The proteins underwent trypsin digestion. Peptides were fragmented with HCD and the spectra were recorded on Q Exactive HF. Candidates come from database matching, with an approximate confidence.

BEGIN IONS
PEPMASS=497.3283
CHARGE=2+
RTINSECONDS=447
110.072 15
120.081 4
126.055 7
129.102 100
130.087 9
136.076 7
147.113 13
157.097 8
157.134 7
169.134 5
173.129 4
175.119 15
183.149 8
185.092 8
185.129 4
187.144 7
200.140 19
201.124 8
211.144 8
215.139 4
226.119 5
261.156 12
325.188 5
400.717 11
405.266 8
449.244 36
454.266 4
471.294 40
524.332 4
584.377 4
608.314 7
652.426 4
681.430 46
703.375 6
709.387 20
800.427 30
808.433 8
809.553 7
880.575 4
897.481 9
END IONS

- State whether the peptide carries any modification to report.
  No, there is none to report.

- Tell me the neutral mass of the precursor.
  Result 992.642 Da; calc: (m/z − 1.00728) × 2.

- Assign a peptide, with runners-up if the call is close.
  IAKPLPINK
Match probability: 0.99

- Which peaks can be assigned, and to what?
  y1-H2O 129.102, y1-NH3 130.087, y1 147.113, a2 157.134, b2 185.129, y2 261.156, int PIN 325.188, y7^2 405.266, y4-NH3 454.266, y4 471.294, y5 584.377, y6 681.430

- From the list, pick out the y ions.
  y1, y2, y4, y5, y6 and y7.